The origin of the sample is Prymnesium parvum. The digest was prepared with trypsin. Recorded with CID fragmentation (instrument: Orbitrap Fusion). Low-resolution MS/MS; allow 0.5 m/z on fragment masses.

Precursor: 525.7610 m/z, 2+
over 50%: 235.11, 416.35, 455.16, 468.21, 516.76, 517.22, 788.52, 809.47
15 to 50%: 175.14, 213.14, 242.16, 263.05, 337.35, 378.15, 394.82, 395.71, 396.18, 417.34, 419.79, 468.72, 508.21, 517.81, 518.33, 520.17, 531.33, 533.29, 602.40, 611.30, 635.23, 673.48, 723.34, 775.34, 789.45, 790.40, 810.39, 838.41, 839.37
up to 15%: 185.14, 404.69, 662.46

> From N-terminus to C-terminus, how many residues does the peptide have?
Residue count: 9.

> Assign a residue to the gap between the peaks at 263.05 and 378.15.
The residue mass of aspartate (D) is 115.03, which matches the gap of 115.10.

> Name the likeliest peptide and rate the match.
DFDAADKLR
How sure: 99%

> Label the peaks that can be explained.
175.14: y1
416.35: y3
531.33: y4
602.40: y5
673.48: y6
337.35: y6++
788.52: y7
394.82: y7++
468.21: y8++
263.05: b2
378.15: b3
520.17: b5
635.23: b6
235.11: a2
516.76: prec-H2O++
417.34: y3 isotope
789.45: y7 isotope

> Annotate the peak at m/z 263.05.
m/z 263.05: b2, the first 2 residues (DF), charge 1+.

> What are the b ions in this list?
b2, b3, b5 and b6.